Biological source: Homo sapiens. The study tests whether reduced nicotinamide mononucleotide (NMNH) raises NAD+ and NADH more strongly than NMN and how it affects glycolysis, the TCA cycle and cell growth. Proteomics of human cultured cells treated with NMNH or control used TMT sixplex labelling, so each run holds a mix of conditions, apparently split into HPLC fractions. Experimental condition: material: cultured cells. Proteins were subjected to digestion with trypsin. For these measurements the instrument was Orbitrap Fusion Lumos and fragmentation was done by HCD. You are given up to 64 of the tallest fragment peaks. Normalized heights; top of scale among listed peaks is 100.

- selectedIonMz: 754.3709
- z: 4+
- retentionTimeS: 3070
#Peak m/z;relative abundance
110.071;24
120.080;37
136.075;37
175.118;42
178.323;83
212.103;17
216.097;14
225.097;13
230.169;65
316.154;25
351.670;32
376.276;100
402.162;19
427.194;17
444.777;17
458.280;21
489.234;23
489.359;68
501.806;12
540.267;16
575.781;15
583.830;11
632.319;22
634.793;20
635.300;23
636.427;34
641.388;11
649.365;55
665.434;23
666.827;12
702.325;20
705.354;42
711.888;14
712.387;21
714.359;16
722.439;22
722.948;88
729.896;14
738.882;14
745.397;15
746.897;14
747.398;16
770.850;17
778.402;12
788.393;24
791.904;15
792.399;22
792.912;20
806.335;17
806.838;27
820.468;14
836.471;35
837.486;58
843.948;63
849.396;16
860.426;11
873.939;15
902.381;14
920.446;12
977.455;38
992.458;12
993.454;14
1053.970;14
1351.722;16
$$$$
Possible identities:
1) HSTPHAAFQPNSQIGEEMSQNSFIK[TMT6plex] - 90%
Modified residues: a TMT 6/10/11-plex tag on K25 | Elemental formula: C128[13C]4H201N36[15N]O42S | Calculated mass: 3013.4555 Da | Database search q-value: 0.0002 | From protein: Apoptotic chromatin condensation inducer in the nucleus (ACIN1, Q9UKV3) | Protein positions: 114-138 | Taxon: Homo sapiens
Fragment assignments: {"376.276": "y1", "489.359": "y2", "230.169": "whole tag", "977.455": "b9", "120.080": "imm(F)", "636.427": "y3", "351.670": "b7²⁺", "316.154": "b6²⁺", "110.071": "imm(H)", "489.234": "b9²⁺", "702.325": "b7", "427.194": "internal-QPNS", "212.103": "b4²⁺", "849.396": "b8", "820.468": "y5-NH3", "225.097": "b2"}